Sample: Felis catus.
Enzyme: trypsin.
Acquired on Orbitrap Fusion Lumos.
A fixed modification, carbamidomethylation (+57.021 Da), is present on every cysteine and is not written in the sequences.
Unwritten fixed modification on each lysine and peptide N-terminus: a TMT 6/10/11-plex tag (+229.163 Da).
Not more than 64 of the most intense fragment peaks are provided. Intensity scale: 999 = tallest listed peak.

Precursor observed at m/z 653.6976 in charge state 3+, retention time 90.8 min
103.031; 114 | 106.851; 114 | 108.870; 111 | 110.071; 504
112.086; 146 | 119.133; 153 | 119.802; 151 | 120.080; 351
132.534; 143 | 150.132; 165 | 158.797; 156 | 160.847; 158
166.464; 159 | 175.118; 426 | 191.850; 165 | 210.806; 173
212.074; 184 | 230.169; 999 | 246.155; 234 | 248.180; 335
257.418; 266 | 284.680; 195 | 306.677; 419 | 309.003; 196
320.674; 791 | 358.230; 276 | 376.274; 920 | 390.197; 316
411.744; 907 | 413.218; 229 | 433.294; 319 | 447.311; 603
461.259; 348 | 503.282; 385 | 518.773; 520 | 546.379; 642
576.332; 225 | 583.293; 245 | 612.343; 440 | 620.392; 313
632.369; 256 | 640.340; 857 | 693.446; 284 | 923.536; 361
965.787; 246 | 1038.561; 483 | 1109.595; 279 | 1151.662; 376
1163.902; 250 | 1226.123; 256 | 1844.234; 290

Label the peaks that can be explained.
* 110.071 = imm. H
* 120.080 = imm. F
* 230.169 = intact tag
* 320.674 = b3++
* 376.274 = y1
* 390.197 = b1
* 447.311 = y2
* 461.259 = b6++
* 503.282 = b2
* 518.773 = b7++
* 546.379 = y3
* 583.293 = b8++
* 612.343 = a3
* 640.340 = b3
* 693.446 = y4
* 923.536 = y6
* 1038.561 = y7
* 1109.595 = y8

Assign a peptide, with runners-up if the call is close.
CLHPLAN(+0.98)ETFVAK
ID confidence: 99%

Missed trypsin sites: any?
The peptide contains none.